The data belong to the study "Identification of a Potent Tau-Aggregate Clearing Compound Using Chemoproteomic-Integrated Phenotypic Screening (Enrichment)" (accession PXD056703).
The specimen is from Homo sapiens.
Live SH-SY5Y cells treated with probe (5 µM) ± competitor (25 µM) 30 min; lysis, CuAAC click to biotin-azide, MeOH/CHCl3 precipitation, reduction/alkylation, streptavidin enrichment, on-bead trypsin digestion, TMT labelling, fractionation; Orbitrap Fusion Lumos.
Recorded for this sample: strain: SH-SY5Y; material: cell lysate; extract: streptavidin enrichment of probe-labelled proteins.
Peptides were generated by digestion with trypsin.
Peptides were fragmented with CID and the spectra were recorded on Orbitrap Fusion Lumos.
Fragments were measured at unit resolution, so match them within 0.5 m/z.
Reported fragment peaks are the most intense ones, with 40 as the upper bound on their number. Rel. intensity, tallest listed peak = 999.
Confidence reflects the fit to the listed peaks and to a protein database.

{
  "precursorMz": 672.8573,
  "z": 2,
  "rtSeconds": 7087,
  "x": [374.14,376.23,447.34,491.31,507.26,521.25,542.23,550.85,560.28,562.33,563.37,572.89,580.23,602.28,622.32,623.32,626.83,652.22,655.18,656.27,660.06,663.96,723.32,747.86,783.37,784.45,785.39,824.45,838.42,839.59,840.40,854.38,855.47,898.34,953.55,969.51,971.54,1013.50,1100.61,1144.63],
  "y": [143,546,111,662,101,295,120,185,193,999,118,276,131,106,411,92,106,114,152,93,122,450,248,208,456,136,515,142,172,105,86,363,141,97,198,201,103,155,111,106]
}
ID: MLFDYLADK[TMT6plex] (prob. 99%)
Elemental formula: C60[13C]4H98N11[15N]O17S
Precursor mass error: +0.2 ppm
Intensity explained: 57%
Bond coverage: 6 of 8
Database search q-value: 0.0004
Protein: Eukaryotic translation initiation factor 3 subunit E (EIF3E, P60228)
Location: 112-120
Neutral mass: 1343.700 Da
Fragment annotation: b3-H2O 374.14 | y1 376.23 | y2 491.31 | b4 507.26 | y7++ 550.85 | y3 562.33 | y3 M+1 563.37 | b5-H2O 652.22 | precursor-H2O++ 663.96 | b6 783.37 | b6 M+1 784.45 | y5 838.42 | y5 M+1 839.59 | b7 854.38 | b7 M+1 855.47 | y6 953.55 | b8 969.51 | y7 1100.61